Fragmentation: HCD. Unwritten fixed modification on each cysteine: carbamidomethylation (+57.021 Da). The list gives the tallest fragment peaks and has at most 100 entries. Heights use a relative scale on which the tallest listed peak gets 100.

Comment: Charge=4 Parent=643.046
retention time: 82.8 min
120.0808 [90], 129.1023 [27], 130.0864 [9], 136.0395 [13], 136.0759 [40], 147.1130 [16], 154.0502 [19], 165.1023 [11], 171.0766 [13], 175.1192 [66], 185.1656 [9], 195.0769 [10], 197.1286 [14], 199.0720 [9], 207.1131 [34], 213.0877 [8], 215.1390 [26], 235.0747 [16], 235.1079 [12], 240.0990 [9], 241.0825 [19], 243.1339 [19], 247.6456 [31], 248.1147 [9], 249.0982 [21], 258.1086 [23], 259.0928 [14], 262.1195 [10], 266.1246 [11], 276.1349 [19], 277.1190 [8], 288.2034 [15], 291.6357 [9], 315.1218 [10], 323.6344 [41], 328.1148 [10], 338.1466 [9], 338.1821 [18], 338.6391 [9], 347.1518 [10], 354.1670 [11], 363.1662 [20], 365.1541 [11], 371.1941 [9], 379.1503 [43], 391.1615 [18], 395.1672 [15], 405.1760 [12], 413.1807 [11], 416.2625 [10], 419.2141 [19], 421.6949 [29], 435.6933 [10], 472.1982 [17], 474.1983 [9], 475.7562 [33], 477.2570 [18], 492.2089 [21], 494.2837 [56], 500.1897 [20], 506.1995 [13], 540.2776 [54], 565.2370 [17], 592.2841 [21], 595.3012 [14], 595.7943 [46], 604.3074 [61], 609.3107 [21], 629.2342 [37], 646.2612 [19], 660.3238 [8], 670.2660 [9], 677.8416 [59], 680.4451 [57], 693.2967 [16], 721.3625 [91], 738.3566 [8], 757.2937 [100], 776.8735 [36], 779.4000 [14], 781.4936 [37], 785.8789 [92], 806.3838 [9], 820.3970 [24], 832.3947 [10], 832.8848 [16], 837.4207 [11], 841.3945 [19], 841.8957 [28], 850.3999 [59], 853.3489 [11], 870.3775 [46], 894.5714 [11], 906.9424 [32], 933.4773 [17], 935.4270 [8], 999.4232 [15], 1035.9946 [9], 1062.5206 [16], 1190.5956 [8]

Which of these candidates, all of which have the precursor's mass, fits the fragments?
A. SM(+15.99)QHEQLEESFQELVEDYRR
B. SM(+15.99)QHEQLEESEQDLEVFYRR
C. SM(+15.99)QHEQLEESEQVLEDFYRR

A, peptide SM(+15.99)QHEQLEESFQELVEDYRR. Series b and y, matched ions: 24 for A, 17 for B and 17 for C.

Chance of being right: 0.99
Matched peaks: 757.2937 b6 | 785.8789 y12^2+ | 721.3625 y11^2+ | 120.0808 imm(F) | 175.1192 y1 | 604.3074 y9^2+ | 677.8416 y10^2+ | 850.3999 y13^2+ | 494.2837 y3 | 540.2776 y8^2+ | 595.7943 y9-17^2+ | 870.3775 b7 | 379.1503 b6^2+ | 136.0759 imm(Y) | 629.2342 b5 | 776.8735 y12-18^2+ | 207.1131 int. SF-28 | 475.7562 y7^2+ | 906.9424 y14^2+ | 247.6456 y3^2+ | 841.8957 y13-18^2+ isotope | 215.1390 int. LE-28 | 820.3970 y6-17 | 258.1086 int. EQ | 492.2089 int. ESFQ | 609.3107 y4 | 592.2841 y4-17 | 363.1662 int. SFQ | 500.1897 b4 | 241.0825 int. EE-18 | 419.2141 y6^2+ | 276.1349 int. FQ | 243.1339 int. LE | 841.3945 y13-18^2+ | 477.2570 y3-17 | 933.4773 y7-17 | 565.2370 b5-64 | 472.1982 a4 | 235.0747 b2 | 1062.5206 y8-17 | 693.2967 b6-64 | 395.1672 int. QHE | 999.4232 b8 | 595.3012 y9-18^2+ | 259.0928 int. EE | 171.0766 b2-64 | 405.1760 int. FQE | 235.1079 int. SF | 853.3489 b7-17 | 266.1246 int. QH | 837.4207 y6 | 435.6933 b7^2+ | 315.1218 b5^2+ | 371.1941 int. EQL | 806.3838 b7-64 | 240.0990 int. EQ-18 | 738.3566 y5 | 935.4270 b8-64